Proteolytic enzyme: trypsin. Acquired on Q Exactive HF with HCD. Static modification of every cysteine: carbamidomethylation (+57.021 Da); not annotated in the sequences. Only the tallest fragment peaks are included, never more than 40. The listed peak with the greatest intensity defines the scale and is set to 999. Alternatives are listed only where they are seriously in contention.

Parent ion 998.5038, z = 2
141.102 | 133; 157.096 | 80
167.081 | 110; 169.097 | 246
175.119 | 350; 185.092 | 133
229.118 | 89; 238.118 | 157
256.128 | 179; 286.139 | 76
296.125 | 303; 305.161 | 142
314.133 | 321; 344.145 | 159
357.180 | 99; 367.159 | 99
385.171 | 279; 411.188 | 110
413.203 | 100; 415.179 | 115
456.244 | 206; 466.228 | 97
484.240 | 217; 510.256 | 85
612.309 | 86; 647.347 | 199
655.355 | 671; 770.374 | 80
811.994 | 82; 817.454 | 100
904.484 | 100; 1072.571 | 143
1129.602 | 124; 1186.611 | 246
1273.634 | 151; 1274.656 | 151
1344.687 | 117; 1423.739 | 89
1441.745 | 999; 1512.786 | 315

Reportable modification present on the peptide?
No, none.

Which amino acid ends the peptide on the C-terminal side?
Arginine (R).

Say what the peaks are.
y1 +R: 175.119
y7: 647.347
y9 +AV: 817.454
y10 +S: 904.484
y12 +PA: 1072.571
y13 +G: 1129.602
y14 +G: 1186.611
y15 +S: 1273.634
y16 +A: 1344.687
y17 +P: 1441.745
y18 +A: 1512.786
b2 +AP: 169.097
b3 +S: 256.128
b4 +E: 385.171
b5 +V: 484.240
y17-H2O: 1423.739
b3-H2O: 238.118
b4-H2O: 367.159
b5-H2O: 466.228
a2: 141.102
a5: 456.244
int(VG): 157.096
int(PS-H2O): 167.081
int(PS): 185.092
int(EV): 229.118
int(PSE-H2O): 296.125
int(PSE): 314.133
int(PSEV): 413.203

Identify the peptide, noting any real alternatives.
1. APSEVAPASGGPASAVGSAAVSR | highly likely